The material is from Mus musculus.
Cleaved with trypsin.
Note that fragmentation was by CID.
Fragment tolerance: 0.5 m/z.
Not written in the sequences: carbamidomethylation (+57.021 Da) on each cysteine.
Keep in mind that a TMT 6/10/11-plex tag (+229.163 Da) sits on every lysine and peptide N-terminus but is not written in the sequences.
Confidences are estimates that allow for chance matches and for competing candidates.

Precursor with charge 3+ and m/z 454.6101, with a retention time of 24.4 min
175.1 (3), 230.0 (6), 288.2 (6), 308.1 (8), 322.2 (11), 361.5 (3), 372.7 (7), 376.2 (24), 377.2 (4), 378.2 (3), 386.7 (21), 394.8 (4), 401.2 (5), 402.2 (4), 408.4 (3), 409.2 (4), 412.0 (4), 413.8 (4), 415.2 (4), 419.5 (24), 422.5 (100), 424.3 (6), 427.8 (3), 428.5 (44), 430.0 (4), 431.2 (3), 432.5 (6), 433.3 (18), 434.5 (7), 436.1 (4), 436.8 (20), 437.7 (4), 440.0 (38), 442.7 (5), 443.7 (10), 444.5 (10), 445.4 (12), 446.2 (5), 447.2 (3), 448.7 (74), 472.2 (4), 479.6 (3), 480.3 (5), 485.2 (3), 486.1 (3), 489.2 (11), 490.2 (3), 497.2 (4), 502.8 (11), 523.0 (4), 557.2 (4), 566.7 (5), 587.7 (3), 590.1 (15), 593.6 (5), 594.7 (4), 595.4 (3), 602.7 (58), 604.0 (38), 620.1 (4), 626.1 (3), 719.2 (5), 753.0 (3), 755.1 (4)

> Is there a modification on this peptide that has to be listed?
No.

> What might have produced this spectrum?
RQEETIK [near certain, 99%]

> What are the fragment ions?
{"322.2": "b3 2+", "376.2": "y1", "377.2": "y1 isotope", "386.7": "b4 2+", "448.7": "p-H2O 3+", "489.2": "y2", "490.2": "y2 isotope", "590.1": "y3"}